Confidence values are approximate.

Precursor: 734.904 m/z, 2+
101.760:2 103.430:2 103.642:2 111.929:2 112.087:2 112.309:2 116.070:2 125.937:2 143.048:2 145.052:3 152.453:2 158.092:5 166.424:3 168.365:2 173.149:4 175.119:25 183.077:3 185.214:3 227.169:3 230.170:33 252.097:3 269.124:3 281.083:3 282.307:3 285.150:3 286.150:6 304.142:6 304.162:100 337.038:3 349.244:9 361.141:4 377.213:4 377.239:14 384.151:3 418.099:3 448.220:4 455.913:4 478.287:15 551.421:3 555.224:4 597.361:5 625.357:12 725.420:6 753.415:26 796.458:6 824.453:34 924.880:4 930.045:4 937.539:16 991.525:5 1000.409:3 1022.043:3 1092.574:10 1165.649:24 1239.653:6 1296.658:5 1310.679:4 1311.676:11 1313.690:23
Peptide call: (tmt)-FTFQAIIDER, 99%
Mods: a TMT 6/10/11-plex tag on the N-terminus
Calculated mass: 1467.7925 Da
Backbone bonds with an ion: 8 of 9
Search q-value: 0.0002
Source protein: Interferon-induced, double-stranded RNA-activated protein kinase (EIF2AK2, A0A8C0TR41)
Protein's organism: Canis lupus
Observed mass: 1467.793 Da
Order not fixed by the main ion series: I7-D8
Assigned peaks: 304.162 y2; 824.453 b5; 230.170 cleaved tag; 753.415 b4; 175.119 y1; 1165.649 b8; 937.539 b6; 478.287 b2; 377.239 b1; 625.357 b3; 1092.574 y9; 349.244 a1; 286.150 y2-H2O; 796.458 a5; 725.420 a4; 991.525 y8; 597.361 a3; 158.092 y1-NH3; 448.220 int TFQA; 112.087 Imm-R-NH3

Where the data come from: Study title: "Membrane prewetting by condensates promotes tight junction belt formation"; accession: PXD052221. Species: Canis lupus familiaris. Sample conditions: strain: MDCK-II. The sample was digested using trypsin. The mass spectrometer used for acquisition was Orbitrap Fusion Lumos.